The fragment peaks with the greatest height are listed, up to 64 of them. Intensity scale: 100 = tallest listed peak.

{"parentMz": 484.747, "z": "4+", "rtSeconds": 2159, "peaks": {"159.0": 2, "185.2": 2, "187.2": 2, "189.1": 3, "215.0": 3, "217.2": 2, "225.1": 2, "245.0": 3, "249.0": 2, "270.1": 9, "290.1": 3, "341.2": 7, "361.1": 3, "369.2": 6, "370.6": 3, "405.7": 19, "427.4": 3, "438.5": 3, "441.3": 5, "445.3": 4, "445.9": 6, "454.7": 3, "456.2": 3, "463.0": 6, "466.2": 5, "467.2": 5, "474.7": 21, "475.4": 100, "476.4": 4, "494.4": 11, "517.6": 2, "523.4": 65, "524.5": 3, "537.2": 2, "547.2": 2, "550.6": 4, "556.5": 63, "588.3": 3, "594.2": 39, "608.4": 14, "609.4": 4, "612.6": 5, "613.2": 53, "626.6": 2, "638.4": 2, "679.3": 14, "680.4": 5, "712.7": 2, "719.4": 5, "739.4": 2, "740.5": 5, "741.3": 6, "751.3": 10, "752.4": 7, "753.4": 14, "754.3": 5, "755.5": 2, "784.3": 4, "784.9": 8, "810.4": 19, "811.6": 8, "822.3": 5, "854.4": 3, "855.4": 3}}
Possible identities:
1) VGLVSGGGSGHEPAHAGYVGK - 90%
Theoretical neutral mass: 1934.9599 Da; Intensity explained: 58%; Bond coverage: 7 of 20
Assignments: b3 270.1; b4 369.2; b5 456.2; y4 466.2; y15+++ 475.4; y16+++ 494.4; y5 or y17+++ 523.4; y18+++ 556.5; y6 594.2; y20+++ 613.2; b10-H2O 753.4; b10-H2O 13C 754.3

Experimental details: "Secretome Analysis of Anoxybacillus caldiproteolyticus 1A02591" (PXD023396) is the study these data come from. The sample was taken from Thermaerobacillus caldiproteolyticus. The sample: strain: 1A02591; material: culture supernatant (secretome); medium: casein medium (0.3% casein, 0.2% yeast extract, artificial seawater, pH 7.5); time: 12 h growth at 55°C; extract: TCA/acetone precipitated proteins, trypsin digest; genome: JAEILW000000000. The protease used was trypsin. Mass spectrometer LTQ Orbitrap Elite, fragmentation CID. Fragments were measured at unit resolution, so match them within 0.5 m/z.